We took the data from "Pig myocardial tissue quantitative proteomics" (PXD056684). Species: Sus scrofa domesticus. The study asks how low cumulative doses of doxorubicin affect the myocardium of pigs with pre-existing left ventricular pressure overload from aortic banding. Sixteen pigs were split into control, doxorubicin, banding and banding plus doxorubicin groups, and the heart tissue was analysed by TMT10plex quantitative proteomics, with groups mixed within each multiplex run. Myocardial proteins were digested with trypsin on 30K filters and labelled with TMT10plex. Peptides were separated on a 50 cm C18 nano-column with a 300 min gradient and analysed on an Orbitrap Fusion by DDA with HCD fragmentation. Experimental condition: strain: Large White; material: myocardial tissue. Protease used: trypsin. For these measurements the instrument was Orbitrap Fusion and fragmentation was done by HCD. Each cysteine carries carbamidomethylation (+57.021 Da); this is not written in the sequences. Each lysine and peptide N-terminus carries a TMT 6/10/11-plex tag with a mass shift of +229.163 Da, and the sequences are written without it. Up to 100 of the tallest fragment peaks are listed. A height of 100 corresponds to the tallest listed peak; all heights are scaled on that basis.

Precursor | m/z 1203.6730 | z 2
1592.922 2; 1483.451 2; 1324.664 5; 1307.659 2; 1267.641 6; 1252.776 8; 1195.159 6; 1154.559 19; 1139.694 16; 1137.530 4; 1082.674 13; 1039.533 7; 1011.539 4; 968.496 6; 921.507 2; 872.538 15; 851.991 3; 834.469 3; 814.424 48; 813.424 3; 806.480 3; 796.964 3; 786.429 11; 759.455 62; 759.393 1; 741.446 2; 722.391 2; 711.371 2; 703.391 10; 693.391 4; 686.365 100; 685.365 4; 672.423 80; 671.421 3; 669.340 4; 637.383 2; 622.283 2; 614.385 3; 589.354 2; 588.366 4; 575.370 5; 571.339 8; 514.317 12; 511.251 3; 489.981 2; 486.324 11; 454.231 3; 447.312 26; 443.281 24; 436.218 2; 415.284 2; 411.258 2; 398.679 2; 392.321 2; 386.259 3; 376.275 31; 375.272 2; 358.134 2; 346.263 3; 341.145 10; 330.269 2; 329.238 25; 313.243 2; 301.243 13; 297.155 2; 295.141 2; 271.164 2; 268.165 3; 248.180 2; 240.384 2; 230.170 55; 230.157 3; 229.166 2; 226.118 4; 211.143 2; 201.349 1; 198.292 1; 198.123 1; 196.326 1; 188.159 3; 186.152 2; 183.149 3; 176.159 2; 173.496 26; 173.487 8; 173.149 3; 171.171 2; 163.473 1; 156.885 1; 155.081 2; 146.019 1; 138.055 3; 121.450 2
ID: VNAGDQPGADLGPLISPQAK - 99%
Molecular formula: C100[13C]8H178N26[15N]2O33
Monoisotopic mass: 2405.3320 Da
Share of listed intensity explained: 83%
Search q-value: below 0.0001
Measured neutral mass: 2405.331 Da
Residues the ladder does not order: P7-G8, P13-L14
Marked peaks:
376.275,y1+
447.312,y2+
575.370,y3+
672.423,y4+
759.455,y5+
872.538,y6+
1082.674,y8+
1139.694,y9+
1252.776,y10+
1592.922,y14+
796.964,y14++
329.238,b1+
443.281,b2+
514.317,b3+
571.339,b4+
686.365,b5+
814.424,b6+
968.496,b8+
1039.533,b9+
1154.559,b10+
1267.641,b11+
1324.664,b12+
741.446,y5-H2O+
851.991,y15-H2O++
669.340,b5-NH3+
1137.530,b10-NH3+
301.243,a1+
415.284,a2+
486.324,a3+
786.429,a6+
1011.539,a9+
1195.159,precursor-NH3++
155.081,internal PG
183.149,internal PL-CO
198.123,internal QP-CO
211.143,internal PL
226.118,internal QP
268.165,internal LGP
297.155,internal PQA
341.145,internal DQP
358.134,internal NAGD
411.258,internal PLIS
454.231,internal PGADL
511.251,internal PGADLG
230.170,whole tag